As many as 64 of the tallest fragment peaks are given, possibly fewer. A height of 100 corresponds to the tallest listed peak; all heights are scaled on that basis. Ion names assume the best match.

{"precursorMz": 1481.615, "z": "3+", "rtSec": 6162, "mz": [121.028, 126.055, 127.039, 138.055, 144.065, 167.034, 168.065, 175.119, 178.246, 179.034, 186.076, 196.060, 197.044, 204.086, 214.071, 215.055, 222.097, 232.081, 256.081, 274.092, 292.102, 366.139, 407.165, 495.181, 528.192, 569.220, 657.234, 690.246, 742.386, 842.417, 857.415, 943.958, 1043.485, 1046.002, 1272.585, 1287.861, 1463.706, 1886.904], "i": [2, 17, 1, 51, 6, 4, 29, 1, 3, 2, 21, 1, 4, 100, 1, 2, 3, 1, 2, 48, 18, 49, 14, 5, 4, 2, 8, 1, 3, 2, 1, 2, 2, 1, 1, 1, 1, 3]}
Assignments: 138.055 -> oxonium HexNAc fragment, 144.065 -> oxonium HexNAc fragment, 168.065 -> oxonium HexNAc-2H2O, 175.119 -> y1, 186.076 -> oxonium HexNAc-H2O, 204.086 -> oxonium HexNAc, 274.092 -> oxonium NeuAc-H2O, 292.102 -> oxonium NeuAc, 366.139 -> oxonium HexHexNAc, 528.192 -> oxonium Hex2HexNAc, 657.234 -> oxonium HexHexNAcNeuAc, 742.386 -> y5, 842.417 -> Y0^2, 857.415 -> y6, 943.958 -> Y1^2, 1043.485 -> y8, 1272.585 -> y10, 1886.904 -> Y1
Possible peptides:
* LANLTQGEDQYYLR, glycosylated (about 2758 Da of glycan, composition uncertain), taking the precursor as the M+1 isotope peak	90%
Measured neutral mass: 4441.823 Da

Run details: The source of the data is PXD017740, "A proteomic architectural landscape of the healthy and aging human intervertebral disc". The sample under study is from Homo sapiens. Conditions of this sample: material: intervertebral disc; extract: 4M guanidine hydrochloride extract, tryptic peptides; fraction: high pH reversed-phase fraction 2. Digestion was done with trypsin. Instrument: Orbitrap Fusion Lumos, HCD.